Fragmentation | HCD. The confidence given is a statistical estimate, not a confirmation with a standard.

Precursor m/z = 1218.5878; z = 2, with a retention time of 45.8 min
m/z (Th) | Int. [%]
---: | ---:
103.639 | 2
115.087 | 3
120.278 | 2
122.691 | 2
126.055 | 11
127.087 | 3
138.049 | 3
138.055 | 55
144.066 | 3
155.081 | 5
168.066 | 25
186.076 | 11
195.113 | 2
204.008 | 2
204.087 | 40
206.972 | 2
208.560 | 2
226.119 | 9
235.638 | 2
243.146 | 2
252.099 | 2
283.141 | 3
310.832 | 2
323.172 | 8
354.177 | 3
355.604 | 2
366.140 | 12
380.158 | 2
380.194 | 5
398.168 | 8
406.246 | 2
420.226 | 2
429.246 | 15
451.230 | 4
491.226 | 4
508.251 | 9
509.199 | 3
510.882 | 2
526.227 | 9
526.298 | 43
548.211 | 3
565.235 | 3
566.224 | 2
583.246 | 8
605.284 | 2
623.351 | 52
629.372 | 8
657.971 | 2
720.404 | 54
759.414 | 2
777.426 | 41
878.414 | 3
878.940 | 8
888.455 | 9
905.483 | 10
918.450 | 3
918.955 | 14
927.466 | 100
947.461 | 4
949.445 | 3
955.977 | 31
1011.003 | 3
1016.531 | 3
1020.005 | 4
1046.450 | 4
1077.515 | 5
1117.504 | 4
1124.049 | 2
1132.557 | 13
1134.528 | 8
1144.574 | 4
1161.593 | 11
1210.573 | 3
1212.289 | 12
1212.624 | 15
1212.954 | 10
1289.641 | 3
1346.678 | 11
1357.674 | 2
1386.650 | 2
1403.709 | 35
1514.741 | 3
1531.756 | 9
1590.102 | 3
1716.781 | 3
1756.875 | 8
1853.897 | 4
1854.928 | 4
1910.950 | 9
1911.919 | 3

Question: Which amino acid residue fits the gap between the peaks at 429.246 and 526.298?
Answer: Subtraction gives 97.052, which matches the residue mass of proline (P) (97.053).

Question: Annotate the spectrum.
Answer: {"y4": 429.25, "y5 +P": 526.30, "y6 +P": 623.35, "y7 +P": 720.40, "y8 +G": 777.43, "y9 +Q": 905.48, "y11 +QQ": 1161.59, "y13 +GQ": 1346.68, "y14 +G": 1403.71, "y15 +Q": 1531.76, "y17 +PQ": 1756.88, "y17++": 878.94, "y18++ +P": 927.47, "y19 +G": 1910.95, "y19++": 955.98, "y20++ +Q": 1020.01, "y22++ +PQ": 1132.56, "b4": 398.17, "b5 +Q": 526.23, "b6 +G": 583.25, "b17": 1716.78, "y9-NH3": 888.46, "y11-NH3": 1144.57, "y15-NH3": 1514.74, "y18-NH3++": 918.96, "y19-NH3++": 947.46, "y22-NH3++": 1124.05, "b3-H2O": 252.10, "b4-H2O": 380.16, "b5-NH3": 509.20, "b6-H2O": 565.24, "b6-NH3": 566.22, "GP-CO internal": 127.09, "GP internal": 155.08, "PP internal": 195.11, "PQ internal": 226.12, "GPQ internal": 283.14, "PPQ internal": 323.17, "PQQ internal": 354.18, "QGPP internal": 380.19, "PPPQ internal": 420.23, "PPQQ internal": 451.23, "PQQGP internal": 508.25}

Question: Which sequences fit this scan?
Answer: {"DGPQQGPPQQGGQQQQGPPPPQGK": "confident, 99%"}

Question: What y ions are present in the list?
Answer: y4, y5, y6, y7, y8, y9, y11, y13, y14, y15, y17, y18, y19, y20 and y22.